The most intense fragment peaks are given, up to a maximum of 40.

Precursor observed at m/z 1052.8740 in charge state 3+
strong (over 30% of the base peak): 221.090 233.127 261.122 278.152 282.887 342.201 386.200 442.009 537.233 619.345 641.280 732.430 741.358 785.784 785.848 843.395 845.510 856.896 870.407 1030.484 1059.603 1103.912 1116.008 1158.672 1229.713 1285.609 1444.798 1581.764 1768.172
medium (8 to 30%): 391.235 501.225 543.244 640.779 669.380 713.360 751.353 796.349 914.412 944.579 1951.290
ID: YGIPYFETSAANGQNVSQAVDVLLDLIMK (fairly confident, 90%)
PTMs: none | Chemical formula: C142H222N34O45S | Calculated monoisotopic mass: 3155.5849 Da | Precursor mass error: +4.8 ppm | Share of listed intensity explained: 53% | Bonds covered: 13 of 28 | Protein match: small monomeric GTPase (RAB27A, A0A671YNP7) | Order not fixed by the main ion series: Y1-G2, I3-F6, T8-V16, S17-Q18, D25-L26, M28-K29
Peak labels:
1444.80  y13
1158.67  y10
1229.71  y11
1059.60  y9
732.43  y6
845.51  y7
278.15  y2
741.36  b6
342.20  internal LLD
537.23  internal PYFE
619.35  y5
870.41  b7
221.09  b2
261.12  y2-NH3
386.20  internal VSQA
944.58  y8
713.36  a6
391.24  y3

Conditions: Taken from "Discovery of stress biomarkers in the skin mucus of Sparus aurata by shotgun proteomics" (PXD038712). Organism: Sparus aurata. Sample conditions: material: skin mucus; treatment: hypoxia. Cleavage enzyme: trypsin. Instrument = Q Exactive.